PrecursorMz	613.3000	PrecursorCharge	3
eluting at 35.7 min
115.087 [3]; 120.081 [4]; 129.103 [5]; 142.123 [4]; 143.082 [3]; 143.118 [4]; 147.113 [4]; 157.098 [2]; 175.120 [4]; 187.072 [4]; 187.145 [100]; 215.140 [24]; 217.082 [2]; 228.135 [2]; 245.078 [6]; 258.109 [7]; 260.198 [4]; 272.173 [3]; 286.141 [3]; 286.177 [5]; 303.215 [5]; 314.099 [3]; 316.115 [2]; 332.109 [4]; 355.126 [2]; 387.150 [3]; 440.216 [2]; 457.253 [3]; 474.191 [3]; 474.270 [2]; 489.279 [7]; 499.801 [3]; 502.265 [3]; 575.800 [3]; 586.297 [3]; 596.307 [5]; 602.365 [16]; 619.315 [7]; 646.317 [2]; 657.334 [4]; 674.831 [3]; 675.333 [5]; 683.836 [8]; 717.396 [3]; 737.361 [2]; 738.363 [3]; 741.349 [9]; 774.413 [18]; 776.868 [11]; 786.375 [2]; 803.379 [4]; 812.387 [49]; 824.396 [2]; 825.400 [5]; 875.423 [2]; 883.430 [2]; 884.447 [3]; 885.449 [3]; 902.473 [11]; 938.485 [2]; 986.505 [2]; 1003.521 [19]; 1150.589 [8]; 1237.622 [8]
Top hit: TIAADESFTQGDLGERK (prob. 0.90)
Modified residues: none
Monoisotopic mass: 1836.8854 Da
Error: -3.9 ppm
Neutral mass: 1836.878 Da
Stretches of unproven order: T1-I2, G14-E15
Annotation:
internal AA-CO 115.087
imm F 120.081
y1-H2O 129.103
internal AA 143.082
y1 147.113
internal AD 187.072
a2 187.145
b2 215.140
internal ES 217.082
internal DE 245.078
internal AAD 258.109
internal GDL 286.141
b3 286.177
y2 303.215
internal DES-H2O 314.099
internal ADE 316.115
internal DES 332.109
internal AADE 387.150
y4 489.279
y9 2+ 502.265
y10 2+ 575.800
y5 602.365
y11 2+ 619.315
y12-H2O 2+ 674.831
y12-H2O 2+ isotope 675.333
y12 2+ 683.836
y6 717.396
y13 2+ 741.349
y7 774.413
y14 2+ 776.868
y15-H2O 2+ 803.379
y15 2+ 812.387
y8-NH3 885.449
y8 902.473
y9 1003.521
y10 1150.589
y11 1237.622

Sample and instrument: Origin (species): Homo sapiens. Ions fragmented via HCD.